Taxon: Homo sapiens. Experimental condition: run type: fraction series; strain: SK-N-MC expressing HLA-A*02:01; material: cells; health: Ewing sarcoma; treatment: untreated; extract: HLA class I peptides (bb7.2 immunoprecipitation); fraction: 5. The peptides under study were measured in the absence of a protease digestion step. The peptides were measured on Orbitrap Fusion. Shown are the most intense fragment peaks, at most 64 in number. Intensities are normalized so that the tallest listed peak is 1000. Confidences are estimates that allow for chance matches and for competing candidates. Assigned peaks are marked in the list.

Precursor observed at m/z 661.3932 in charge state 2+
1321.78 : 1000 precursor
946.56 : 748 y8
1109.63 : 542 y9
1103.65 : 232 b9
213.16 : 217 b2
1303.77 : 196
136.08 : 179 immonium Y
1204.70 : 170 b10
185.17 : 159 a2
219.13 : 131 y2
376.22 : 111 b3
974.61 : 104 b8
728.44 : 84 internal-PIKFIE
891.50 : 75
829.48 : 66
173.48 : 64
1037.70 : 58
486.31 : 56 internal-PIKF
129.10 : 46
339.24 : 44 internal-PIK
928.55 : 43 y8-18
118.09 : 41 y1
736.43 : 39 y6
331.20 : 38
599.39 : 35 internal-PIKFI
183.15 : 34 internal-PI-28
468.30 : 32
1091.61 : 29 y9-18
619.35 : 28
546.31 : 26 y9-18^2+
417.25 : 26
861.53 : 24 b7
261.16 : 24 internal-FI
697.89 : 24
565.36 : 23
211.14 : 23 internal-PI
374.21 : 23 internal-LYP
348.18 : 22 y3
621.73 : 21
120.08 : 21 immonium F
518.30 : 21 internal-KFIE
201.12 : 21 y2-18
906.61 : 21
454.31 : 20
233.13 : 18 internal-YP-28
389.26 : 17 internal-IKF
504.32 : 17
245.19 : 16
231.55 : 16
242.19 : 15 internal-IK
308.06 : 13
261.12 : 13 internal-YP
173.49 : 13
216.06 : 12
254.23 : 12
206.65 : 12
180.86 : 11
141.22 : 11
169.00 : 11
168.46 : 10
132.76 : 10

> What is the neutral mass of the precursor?
1320.772 Da, from (m/z − 1.00728) × 2.

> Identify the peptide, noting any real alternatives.
VLYPIKFIETV, 99%

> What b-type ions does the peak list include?
b2, b3, b7, b8, b9 and b10.

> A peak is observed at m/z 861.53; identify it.
For m/z 861.53, the assignment is b7: the first 7 residues (VLYPIKF), charge 1+.

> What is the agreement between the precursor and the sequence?
Computed m/z 661.3919, giving +1.9 ppm error.

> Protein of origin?
Transmembrane protein 47 (TMEM47, Q9BQJ4), residues 131 to 141.